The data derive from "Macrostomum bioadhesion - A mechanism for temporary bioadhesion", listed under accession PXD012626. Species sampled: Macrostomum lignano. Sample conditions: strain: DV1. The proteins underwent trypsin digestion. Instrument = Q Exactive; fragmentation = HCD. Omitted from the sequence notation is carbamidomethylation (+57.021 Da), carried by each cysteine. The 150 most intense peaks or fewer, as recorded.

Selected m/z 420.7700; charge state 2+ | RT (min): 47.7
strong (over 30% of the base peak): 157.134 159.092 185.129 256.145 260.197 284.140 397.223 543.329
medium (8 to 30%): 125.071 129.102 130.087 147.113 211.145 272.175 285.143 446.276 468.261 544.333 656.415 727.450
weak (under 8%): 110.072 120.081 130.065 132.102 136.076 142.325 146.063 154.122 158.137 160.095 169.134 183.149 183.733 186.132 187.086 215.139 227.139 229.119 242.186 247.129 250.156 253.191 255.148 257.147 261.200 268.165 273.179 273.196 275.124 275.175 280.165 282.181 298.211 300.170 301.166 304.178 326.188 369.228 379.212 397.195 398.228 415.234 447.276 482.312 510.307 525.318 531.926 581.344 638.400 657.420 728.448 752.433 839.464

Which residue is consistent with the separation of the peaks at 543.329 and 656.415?
Spacing 113.086 -> leucine or isoleucine (L/I), residue mass 113.084.

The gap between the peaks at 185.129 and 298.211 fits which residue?
They sit 113.082 apart, and that matches leucine or isoleucine (L/I) (residue mass 113.084).

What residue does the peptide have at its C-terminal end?
Lysine, written K.

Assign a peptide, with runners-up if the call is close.
IALPWIK
Confidence: 0.99

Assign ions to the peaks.
147.113 (y1) | 260.197 (y2) | 446.276 (y3) | 543.329 (y4) | 656.415 (y5) | 727.450 (y6) | 185.129 (b2) | 298.211 (b3) | 581.344 (b5) | 129.102 (y1-H2O) | 130.087 (y1-NH3) | 242.186 (y2-H2O) | 525.318 (y4-H2O) | 157.134 (a2) | 183.149 (internal-LP-CO) | 211.145 (internal-LP) | 256.145 (internal-PW-CO) | 272.175 (internal-WI-CO) | 282.181 (internal-ALP) | 284.140 (internal-PW) | 300.170 (internal-WI) | 397.223 (internal-LPW) | 468.261 (internal-ALPW) | 510.307 (internal-LPWI) | 159.092 (imm. W) | 158.137 (a2 M+1) | 160.095 (imm. W M+1) | 186.132 (b2 M+1) | 257.147 (internal-PW-CO M+1) | 261.200 (y2 M+1) | 273.179 (internal-WI-CO M+1) | 285.143 (internal-PW M+1) | 398.228 (internal-LPW M+1) | 447.276 (y3 M+1) | 544.333 (y4 M+1) | 657.420 (y5 M+1) | 728.448 (y6 M+1)

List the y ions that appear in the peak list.
y1, y2, y3, y4, y5 and y6.

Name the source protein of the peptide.
EGF-like domain-containing protein (A0A1I8HEF0), residues 85 to 91; number of other genes with the same peptide: 1.

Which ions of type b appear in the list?
b2, b3 and b5.